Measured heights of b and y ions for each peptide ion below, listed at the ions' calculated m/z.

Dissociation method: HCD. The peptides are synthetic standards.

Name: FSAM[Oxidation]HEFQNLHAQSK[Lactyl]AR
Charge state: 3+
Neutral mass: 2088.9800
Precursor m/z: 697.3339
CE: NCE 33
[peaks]
175.12 364 "y1"
235.11 100 "b2"
306.14 110 "b3"
435.23 485 "y7(2+)"
491.78 80 "y8(2+)"
533.30 235 "y4"
548.80 66 "y9(2+)"
661.36 482 "y5"
686.36 179 "y11(2+)"
732.40 1000 "y6"
750.88 168 "y12(2+)"
819.41 452 "y13(2+)"
866.35 130 "b7"
869.46 762 "y7"
994.41 71 "b8"
1096.59 105 "y9"
1108.45 95 "b9"
1221.54 145 "b10"

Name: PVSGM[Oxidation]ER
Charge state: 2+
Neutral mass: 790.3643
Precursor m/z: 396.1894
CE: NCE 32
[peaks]
175.12 94 "y1"
197.13 341 "b2"
284.16 48 "b3"
304.16 15 "y2"
341.18 7 "b4"
347.66 5 "y6(2+)"
488.22 14 "b5"
508.22 119 "y4"
595.25 1000 "y5"
617.26 9 "b6"
694.32 418 "y6"

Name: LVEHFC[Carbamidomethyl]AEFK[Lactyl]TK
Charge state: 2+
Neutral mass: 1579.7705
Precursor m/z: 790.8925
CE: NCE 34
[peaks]
147.11 1000 "y1"
213.16 421 "b2"
248.16 530 "y2"
342.20 221 "b3"
479.26 408 "b4"
595.34 293 "y4"
626.33 311 "b5"
795.42 518 "y6"

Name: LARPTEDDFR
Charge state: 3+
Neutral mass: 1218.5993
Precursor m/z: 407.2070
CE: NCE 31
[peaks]
161.60 9 "y2(2+)"
175.12 527 "y1"
185.13 68 "b2"
219.64 4 "b4(2+)"
276.62 2 "y4(2+)"
322.19 1000 "y2"
334.69 17 "b6(2+)"
341.23 84 "b3"
392.20 29 "b7(2+)"
437.21 144 "y3"
440.20 15 "y7(2+)"
518.25 114 "y8(2+)"
539.33 119 "b5"
552.24 127 "y4"
553.76 759 "y9(2+)"
668.37 55 "b6"
681.28 71 "y5"
782.33 38 "y6"
783.40 33 "b7"
879.38 170 "y7"

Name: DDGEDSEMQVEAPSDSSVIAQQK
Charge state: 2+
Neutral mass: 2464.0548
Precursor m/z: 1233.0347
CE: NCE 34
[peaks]
147.11 157 "y1"
231.06 172 "b2"
275.17 417 "y2"
288.08 251 "b3"
417.13 215 "b4"
474.27 1000 "y4"
532.15 238 "b5"
587.35 467 "y5"
748.23 209 "b7"
860.48 208 "y8"
1159.60 802 "y11"
1230.63 334 "y12"
1359.68 246 "y13"

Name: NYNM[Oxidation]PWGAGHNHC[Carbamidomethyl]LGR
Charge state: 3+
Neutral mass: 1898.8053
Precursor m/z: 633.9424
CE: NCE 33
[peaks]
175.12 253 "y1"
232.14 295 "y2"
278.11 1000 "b2"
345.22 234 "y3"
392.16 708 "b3"
475.72 222 "y8(2+)"
539.19 251 "b4"
539.75 267 "y10(2+)"
950.44 314 "y8"
1078.50 294 "y10"

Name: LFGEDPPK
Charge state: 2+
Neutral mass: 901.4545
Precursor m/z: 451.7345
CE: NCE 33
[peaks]
147.11 364 "y1"
244.17 245 "y2"
261.16 78 "b2"
341.22 1000 "y3"
456.25 30 "y4"
585.29 21 "y5"
642.31 301 "y6"
756.36 34 "b7"
789.38 160 "y7"

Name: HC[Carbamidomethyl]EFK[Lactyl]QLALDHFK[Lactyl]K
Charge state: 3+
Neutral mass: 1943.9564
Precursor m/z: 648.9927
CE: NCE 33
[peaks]
147.11 1000 "y1"
316.18 118 "y4(2+)"
347.23 358 "y2"
373.70 250 "y5(2+)"
465.76 164 "y7(2+)"
494.30 324 "y3"
522.30 243 "y8(2+)"
631.36 805 "y4"
746.38 428 "y5"
859.47 542 "y6"
899.93 163 "b13(2+)"
930.50 757 "y7"
1043.59 430 "y8"
1171.65 95 "y9"